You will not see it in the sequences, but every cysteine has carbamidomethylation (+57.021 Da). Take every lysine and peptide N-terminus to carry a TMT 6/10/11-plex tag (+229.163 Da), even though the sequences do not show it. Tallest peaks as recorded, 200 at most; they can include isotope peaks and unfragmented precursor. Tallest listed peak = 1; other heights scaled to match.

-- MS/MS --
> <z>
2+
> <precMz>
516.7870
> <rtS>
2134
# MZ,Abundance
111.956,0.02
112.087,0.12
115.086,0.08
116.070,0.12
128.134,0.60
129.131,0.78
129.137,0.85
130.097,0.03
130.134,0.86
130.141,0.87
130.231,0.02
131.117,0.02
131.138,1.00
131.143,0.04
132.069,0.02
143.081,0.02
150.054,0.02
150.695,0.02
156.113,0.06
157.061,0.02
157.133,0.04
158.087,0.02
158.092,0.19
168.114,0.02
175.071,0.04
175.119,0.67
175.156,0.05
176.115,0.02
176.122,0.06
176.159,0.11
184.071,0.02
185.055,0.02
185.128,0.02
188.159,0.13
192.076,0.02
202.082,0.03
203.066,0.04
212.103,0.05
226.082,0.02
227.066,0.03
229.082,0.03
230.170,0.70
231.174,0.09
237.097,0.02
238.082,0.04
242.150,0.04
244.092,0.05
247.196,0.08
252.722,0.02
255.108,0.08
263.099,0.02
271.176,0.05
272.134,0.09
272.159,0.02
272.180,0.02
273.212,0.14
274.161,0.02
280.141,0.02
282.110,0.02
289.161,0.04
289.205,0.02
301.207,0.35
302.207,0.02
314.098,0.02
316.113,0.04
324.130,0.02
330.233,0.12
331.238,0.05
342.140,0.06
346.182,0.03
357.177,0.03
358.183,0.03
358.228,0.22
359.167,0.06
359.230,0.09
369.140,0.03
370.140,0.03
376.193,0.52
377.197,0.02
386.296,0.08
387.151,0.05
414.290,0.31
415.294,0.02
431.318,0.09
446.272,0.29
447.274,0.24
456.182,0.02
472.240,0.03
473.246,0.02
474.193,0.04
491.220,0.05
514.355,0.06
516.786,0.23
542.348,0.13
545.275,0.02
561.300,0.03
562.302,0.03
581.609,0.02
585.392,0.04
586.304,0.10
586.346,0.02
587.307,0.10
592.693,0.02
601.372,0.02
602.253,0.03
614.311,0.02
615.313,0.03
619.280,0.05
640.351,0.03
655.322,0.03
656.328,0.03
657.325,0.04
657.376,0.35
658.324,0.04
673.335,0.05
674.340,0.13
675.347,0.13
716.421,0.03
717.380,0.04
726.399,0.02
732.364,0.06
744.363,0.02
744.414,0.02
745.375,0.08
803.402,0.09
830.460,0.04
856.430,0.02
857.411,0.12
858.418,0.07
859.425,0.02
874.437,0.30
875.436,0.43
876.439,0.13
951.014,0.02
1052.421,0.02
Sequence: ALQDSNR - very strong
Monoisotopic mass: 1031.5563 Da
Precursor error: +3.1 ppm
Bonds covered: 6 of 6
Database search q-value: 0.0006
Observed mass: 1031.559 Da
Order taken from the database: none
Fragment matches: immonium R-17 (112.09), reporter ion (128.13), reporter ion (129.13), reporter ion (129.14), reporter ion (130.13), reporter ion (130.14), reporter ion (131.14), reporter ion (131.14), y1-17 (158.09), y1 (175.12), y1+i (176.12), cleaved tag (230.17), cleaved tag+i (231.17), y2-17 (272.13), a1 (273.21), y2 (289.16), b1 (301.21), b1+i (302.21), internal-LQD (357.18), y3-18 (358.18), y3-17 (359.17), y3 (376.19), y3+i (377.20), a2 (386.30), b2 (414.29), b2+i (415.29), y4-17 (474.19), y4 (491.22), a3 (514.36), prec^2 (516.79), b3 (542.35), y5-17 (602.25), y5 (619.28), b4-17 (640.35), b4 (657.38), b5-18 (726.40), y6 (732.36), b5 (744.41)

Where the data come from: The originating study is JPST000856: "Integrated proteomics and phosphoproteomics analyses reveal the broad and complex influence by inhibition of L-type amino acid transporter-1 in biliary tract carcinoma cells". Sampled organism(s): Homo sapiens. Experimental condition: strain: KKU-100; material: biliary tract cancer cells; extract: whole proteome. Digestion was done with trypsin. Acquisition was done on Q Exactive.